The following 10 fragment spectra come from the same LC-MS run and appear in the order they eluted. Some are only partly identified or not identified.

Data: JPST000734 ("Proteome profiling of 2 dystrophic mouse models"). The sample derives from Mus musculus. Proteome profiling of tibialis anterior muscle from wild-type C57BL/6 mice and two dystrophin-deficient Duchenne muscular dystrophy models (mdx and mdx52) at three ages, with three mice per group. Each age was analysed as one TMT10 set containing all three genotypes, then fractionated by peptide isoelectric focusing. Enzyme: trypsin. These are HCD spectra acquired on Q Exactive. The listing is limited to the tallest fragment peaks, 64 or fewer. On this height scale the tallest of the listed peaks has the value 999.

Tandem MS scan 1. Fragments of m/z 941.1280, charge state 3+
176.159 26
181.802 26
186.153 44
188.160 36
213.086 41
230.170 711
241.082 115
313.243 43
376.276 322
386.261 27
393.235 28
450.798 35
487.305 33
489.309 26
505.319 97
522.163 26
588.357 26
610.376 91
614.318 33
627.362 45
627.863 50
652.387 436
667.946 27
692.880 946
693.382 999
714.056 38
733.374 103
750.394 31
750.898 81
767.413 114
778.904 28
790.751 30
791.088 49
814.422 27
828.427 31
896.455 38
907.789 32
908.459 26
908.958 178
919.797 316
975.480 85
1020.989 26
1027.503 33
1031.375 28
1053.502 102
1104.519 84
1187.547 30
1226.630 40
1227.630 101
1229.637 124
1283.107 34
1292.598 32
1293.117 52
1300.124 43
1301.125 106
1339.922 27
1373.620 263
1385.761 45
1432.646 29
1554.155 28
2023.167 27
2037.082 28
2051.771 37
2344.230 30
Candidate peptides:
1) (+229.16)-SAETEK(+100.02)EM(+15.99)AN(+0.98)MK(+229.16)EDFEK(+229.16) (0.90)
Assigned peaks:
* 693.382 = y7++ isotope
* 692.880 = y7++
* 230.170 = tag ion
* 652.387 = y3
* 376.276 = y1
* 919.797 = parent-CH4SO+++
* 1373.620 = b10-CH4SO
* 767.413 = y4
* 733.374 = internal N(+0.98)MK(+229.16)E
* 505.319 = y2
* 975.480 = b6
* 1104.519 = b7
* 627.863 = y6++ isotope
* 627.362 = y6++
* 896.455 = y5
* 487.305 = y2-H2O
* 750.394 = y8++

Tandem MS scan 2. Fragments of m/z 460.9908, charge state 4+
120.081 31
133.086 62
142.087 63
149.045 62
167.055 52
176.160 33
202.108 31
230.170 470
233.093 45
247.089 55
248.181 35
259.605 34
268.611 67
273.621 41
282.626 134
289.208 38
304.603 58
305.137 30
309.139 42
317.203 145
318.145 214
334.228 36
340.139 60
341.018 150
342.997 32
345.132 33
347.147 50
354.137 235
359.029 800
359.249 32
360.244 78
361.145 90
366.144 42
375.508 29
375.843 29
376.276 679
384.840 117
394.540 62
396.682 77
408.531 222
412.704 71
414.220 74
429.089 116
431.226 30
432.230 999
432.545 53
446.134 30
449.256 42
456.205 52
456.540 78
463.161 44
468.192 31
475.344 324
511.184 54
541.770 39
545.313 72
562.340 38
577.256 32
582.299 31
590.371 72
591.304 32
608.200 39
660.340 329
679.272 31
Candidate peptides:
1) (+229.16)-SDIDVSGPNVDVK(+229.16) with a calcium ion in place of two protons (+37.947 Da) (unlocalised) (0.90)
Assigned peaks:
* 432.230 = b2
* 376.276 = y1
* 230.170 = tag ion
* 660.340 = b4
* 475.344 = y2
* 317.203 = b1
* 414.220 = b2-H2O
* 545.313 = b3
* 412.704 = y5-NH3++
* 541.770 = y8++
* 289.208 = a1
* 591.304 = y9++
* 359.249 = y1-NH3
* 582.299 = y9-H2O++

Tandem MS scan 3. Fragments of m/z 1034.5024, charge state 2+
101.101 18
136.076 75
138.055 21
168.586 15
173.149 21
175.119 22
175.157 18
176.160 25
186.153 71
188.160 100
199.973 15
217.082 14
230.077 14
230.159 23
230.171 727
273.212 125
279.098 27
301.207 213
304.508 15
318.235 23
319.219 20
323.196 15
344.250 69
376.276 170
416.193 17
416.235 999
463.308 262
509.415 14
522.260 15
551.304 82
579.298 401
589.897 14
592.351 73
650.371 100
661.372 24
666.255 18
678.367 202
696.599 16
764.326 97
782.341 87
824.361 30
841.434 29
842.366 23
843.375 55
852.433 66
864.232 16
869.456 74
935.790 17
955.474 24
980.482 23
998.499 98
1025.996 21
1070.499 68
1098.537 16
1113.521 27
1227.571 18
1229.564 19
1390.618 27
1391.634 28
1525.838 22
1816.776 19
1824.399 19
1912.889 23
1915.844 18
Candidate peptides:
1) (+229.16)-ADYVYNDEW(+3.99)SESK(+229.16) (0.90)
Assigned peaks:
* 416.235 = b2
* 230.171 = tag ion
* 579.298 = b3
* 463.308 = y2
* 301.207 = b1
* 678.367 = b4
* 376.276 = y1
* 273.212 = a1
* 650.371 = a4
* 998.499 = y6
* 551.304 = a3
* 136.076 = imm. Y
* 869.456 = y5
* 592.351 = y3
* 1070.499 = b7
* 852.433 = y5-NH3
* 841.434 = b5
* 279.098 = internal DY
* 1113.521 = y7
* 955.474 = b6
* 661.372 = y4-H2O
* 980.482 = y6-H2O
* 1227.571 = y8
* 230.077 = internal ND
* 217.082 = internal SE

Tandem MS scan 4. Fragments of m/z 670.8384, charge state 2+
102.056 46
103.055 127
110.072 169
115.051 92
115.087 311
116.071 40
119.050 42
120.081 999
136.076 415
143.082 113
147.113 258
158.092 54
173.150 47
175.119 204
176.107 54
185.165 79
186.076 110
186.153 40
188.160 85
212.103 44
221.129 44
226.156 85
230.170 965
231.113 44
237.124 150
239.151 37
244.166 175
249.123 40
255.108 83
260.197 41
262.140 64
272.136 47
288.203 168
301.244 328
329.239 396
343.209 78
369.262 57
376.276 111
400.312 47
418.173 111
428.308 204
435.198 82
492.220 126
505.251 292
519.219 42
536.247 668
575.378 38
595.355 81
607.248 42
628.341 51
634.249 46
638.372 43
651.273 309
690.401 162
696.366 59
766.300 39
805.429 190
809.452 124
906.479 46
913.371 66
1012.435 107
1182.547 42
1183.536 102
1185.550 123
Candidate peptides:
1) (+229.16)-VVFDDTYD(-18.01)R (0.90)
Assigned peaks:
* 120.081 = imm. F
* 230.170 = tag ion
* 536.247 = y4
* 136.076 = imm. Y
* 329.239 = b1
* 301.244 = a1
* 651.273 = y5
* 175.119 = y1
* 428.308 = b2
* 805.429 = b5
* 690.401 = b4
* 418.173 = y3-NH3
* 1012.435 = y8
* 255.108 = y2-NH3
* 435.198 = y3
* 913.371 = y7
* 158.092 = y1-NH3
* 272.136 = y2
* 400.312 = a2
* 634.249 = y5-NH3
* 906.479 = b6
* 519.219 = y4-NH3
* 766.300 = y6
* 575.378 = b3

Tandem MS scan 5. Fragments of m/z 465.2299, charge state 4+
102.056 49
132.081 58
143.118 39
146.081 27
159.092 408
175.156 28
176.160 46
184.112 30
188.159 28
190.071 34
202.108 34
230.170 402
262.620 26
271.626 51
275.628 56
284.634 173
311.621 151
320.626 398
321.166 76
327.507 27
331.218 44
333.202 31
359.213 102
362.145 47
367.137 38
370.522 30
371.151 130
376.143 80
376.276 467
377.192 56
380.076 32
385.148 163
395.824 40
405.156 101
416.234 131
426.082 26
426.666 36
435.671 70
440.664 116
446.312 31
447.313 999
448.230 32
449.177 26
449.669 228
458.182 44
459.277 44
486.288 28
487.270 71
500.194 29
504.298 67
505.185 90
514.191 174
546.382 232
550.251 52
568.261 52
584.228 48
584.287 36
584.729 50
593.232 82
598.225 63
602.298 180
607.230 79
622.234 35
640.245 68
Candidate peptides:
1) (+229.16)-EGADEEEWVVAK(+229.16) with a calcium ion in place of two protons (+37.947 Da) (unlocalised) (0.90)
Assigned peaks:
* 447.313 = y2
* 376.276 = y1
* 159.092 = imm. W
* 230.170 = tag ion
* 546.382 = y3
* 416.234 = b2
* 359.213 = b1
* 487.270 = b3
* 640.245 = b4
* 102.056 = imm. E
* 331.218 = a1
* 459.277 = a3
* 622.234 = b4-H2O

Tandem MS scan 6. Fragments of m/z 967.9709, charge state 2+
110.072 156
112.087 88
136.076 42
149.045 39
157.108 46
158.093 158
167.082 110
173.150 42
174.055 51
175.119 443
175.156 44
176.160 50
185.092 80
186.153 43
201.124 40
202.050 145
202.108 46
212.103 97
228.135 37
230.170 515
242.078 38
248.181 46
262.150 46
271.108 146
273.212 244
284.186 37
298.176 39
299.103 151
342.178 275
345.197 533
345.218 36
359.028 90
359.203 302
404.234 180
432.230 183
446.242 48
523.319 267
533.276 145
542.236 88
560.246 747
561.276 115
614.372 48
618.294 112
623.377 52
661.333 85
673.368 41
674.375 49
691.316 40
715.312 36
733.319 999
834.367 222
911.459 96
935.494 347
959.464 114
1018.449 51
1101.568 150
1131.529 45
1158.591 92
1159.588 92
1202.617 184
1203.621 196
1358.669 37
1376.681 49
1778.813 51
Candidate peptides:
1) (+229.16)-DSEGDTPSLINW(+31.99)PSR (0.90)
Assigned peaks:
* 733.319 = b5
* 560.246 = y4-NH3
* 345.197 = b1
* 230.170 = tag ion
* 175.119 = y1
* 359.203 = y3
* 342.178 = y3-NH3
* 834.367 = b6
* 1203.621 = y10 isotope
* 1202.617 = y10
* 432.230 = b2
* 404.234 = a2
* 158.093 = y1-NH3
* 1101.568 = y9
* 533.276 = a3
* 561.276 = b3
* 959.464 = parent-NH3++
* 618.294 = b4
* 167.082 = internal PS-H2O
* 112.087 = imm. R-NH3
* 185.092 = internal PS
* 1018.449 = b8
* 157.108 = y1-H2O
* 262.150 = y2
* 1131.529 = b9
* 691.316 = y5
* 201.124 = internal SL
* 298.176 = internal PSL
* 228.135 = internal IN
* 1358.669 = b11
* 715.312 = b5-H2O

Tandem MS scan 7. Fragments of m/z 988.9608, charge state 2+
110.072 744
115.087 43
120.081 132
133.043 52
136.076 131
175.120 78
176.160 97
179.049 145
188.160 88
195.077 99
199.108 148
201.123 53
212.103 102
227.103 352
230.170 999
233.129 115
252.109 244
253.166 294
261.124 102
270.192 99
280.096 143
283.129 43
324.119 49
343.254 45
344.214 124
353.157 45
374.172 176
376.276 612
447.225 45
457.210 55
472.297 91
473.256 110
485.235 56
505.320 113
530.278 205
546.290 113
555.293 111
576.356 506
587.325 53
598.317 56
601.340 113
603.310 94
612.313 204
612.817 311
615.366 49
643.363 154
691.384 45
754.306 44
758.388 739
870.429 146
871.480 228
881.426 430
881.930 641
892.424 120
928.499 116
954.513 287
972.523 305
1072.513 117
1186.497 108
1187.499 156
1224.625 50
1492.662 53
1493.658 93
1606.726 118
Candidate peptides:
1) (+229.16)-NEGIDLTHNPEFTTC(+57.02) (0.99)
Assigned peaks:
* 230.170 = tag ion
* 110.072 = imm. H
* 758.388 = b5
* 972.523 = b7
* 954.513 = b7-H2O
* 871.480 = b6
* 530.278 = b3
* 612.313 = b9++
* 374.172 = internal PEF
* 643.363 = b4
* 179.049 = y1
* 280.096 = y2
* 120.081 = imm. F
* 344.214 = b1
* 546.290 = b8-H2O++
* 555.293 = b8++
* 473.256 = b2
* 603.310 = b9-H2O++
* 133.043 = imm. C(cam)
* 615.366 = a4
* 353.157 = internal THN
* 754.306 = y6

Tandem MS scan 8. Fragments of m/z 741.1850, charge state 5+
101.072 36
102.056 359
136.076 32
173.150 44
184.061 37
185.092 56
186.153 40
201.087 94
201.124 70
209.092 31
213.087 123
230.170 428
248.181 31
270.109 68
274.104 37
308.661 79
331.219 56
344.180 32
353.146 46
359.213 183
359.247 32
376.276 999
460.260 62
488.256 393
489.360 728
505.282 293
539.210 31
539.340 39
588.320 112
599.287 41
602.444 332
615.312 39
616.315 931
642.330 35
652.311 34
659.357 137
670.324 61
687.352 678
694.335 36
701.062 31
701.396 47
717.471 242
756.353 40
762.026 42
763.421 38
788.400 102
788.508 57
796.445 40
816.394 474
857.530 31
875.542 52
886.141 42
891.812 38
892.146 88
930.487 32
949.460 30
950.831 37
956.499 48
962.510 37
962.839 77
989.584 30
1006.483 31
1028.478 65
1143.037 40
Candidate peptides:
1) (+229.16)-EEQAEPDGTEVADK(+229.16)AGYLM(+15.99)GLNSAEMLK(+229.16) with an M+2 precursor (0.50)
2) (+229.16)-EEQAEPDGTEVADK(+229.16)AGYLMGLNSAEM(+15.99)LK(+229.16) with an M+2 precursor (0.35)
The peaks do not settle the modification site.
Assigned peaks, taking the likeliest candidate:
* 376.276 = y1
* 616.315 = b3
* 489.360 = y2
* 687.352 = b4
* 816.394 = b5
* 230.170 = tag ion
* 488.256 = b2
* 102.056 = imm. E
* 359.213 = b1
* 659.357 = a4
* 213.087 = internal PD
* 588.320 = a3
* 788.400 = a5
* 201.087 = internal AE
* 270.109 = internal PDG
* 1028.478 = b7
* 460.260 = a2
* 670.324 = b4-NH3
* 331.219 = a1
* 185.092 = internal PD-CO
* 599.287 = b3-NH3
* 274.104 = internal DGT
* 101.072 = imm. Q
* 136.076 = imm. Y
* 359.247 = y1-NH3

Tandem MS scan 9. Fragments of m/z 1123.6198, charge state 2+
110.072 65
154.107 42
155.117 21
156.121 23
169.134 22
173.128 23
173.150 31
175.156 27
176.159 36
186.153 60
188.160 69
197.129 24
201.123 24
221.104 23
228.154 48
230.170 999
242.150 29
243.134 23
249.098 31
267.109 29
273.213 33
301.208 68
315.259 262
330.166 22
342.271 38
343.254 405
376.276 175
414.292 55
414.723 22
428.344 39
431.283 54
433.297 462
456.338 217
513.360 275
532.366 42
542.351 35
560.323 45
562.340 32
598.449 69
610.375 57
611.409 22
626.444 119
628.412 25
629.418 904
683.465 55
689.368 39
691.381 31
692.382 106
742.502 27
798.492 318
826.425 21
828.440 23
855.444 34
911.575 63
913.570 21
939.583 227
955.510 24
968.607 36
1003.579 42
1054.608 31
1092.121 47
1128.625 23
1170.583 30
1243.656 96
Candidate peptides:
1) (+229.16)-ILGLGDLGC(+57.02)N(+0.98)GM(+15.99)GIPVGK(+229.16) (0.90)
Assigned peaks:
* 230.170 = tag ion
* 629.418 = y4
* 433.297 = y2
* 343.254 = b1
* 798.492 = b6
* 513.360 = b3
* 315.259 = a1
* 939.583 = y8-CH4SO
* 456.338 = b2
* 376.276 = y1
* 626.444 = b4
* 1243.656 = b10
* 598.449 = a4
* 911.575 = b7
* 683.465 = b5
* 532.366 = y3
* 1003.579 = y8
* 428.344 = a2
* 1054.608 = y9-CH4SO
* 742.502 = y5
* 197.129 = internal PV
* 1128.625 = b9
* 169.134 = internal PV-CO
* 611.409 = y4-H2O

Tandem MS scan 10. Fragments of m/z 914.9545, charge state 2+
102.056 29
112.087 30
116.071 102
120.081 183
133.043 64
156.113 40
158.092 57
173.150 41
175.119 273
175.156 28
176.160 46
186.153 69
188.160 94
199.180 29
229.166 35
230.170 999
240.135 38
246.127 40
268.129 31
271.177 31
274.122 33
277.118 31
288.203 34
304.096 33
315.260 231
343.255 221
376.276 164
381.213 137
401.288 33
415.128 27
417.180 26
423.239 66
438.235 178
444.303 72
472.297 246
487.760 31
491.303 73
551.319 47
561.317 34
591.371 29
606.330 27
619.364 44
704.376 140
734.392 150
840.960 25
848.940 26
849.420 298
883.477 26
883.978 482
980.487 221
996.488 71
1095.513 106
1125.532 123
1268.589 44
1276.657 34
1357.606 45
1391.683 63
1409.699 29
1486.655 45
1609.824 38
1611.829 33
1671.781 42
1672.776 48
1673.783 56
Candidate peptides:
1) (+229.16)-IEFDDFEE(+14.02)C(+57.02)LLR (0.90)
Assigned peaks:
* 230.170 = tag ion
* 849.420 = b5
* 175.119 = y1
* 472.297 = b2
* 315.260 = a1
* 980.487 = y7
* 343.255 = b1
* 120.081 = imm. F
* 734.392 = b4
* 704.376 = y5
* 1125.532 = b7
* 1095.513 = y8
* 444.303 = a2
* 996.488 = b6
* 133.043 = imm. C(cam)
* 158.092 = y1-NH3
* 1486.655 = y11
* 1357.606 = y10
* 619.364 = b3
* 1268.589 = b8
* 246.127 = internal C(+57.02)L-CO
* 288.203 = y2
* 561.317 = y4
* 304.096 = internal E(+14.02)C(+57.02)
* 401.288 = y3
* 274.122 = internal C(+57.02)L
* 277.118 = internal EF
* 271.177 = y2-NH3
* 112.087 = imm. R-NH3
* 591.371 = a3
* 102.056 = imm. E
* 417.180 = internal E(+14.02)C(+57.02)L